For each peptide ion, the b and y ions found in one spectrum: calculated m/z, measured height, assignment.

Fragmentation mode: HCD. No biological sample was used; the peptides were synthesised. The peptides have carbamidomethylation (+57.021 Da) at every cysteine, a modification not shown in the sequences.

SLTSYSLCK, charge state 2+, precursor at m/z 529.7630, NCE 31
```
> 147.113  50 [y1]
> 201.123  370 [b2]
> 302.171  60 [b3]
> 307.143  290 [y2]
> 420.228  120 [y3]
> 429.705  10 [y7^2]
> 507.260  240 [y4]
> 670.323  320 [y5]
> 757.355  420 [y6]
> 858.403  999 [y7]
```

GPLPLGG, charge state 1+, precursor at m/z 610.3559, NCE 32
```
> 155.081  130 [b2]
> 246.145  90 [y3]
> 268.166  100 [b3]
> 343.198  999 [y4]
> 365.218  50 [b4]
> 456.282  30 [y5]
> 478.302  50 [b5]
> 535.324  20 [b6]
```

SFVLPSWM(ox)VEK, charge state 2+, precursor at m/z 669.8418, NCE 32
```
> 147.113  20 [y1]
> 235.108  999 [b2]
> 276.155  10 [y2]
> 334.176  669 [b3]
> 375.224  30 [y3]
> 446.715  190 [y7^2]
> 503.257  30 [y8^2]
> 522.259  40 [y4]
> 708.339  50 [y5]
> 795.371  70 [y6]
> 892.423  729 [y7]
> 1005.507  150 [y8]
> 1104.576  60 [y9]
```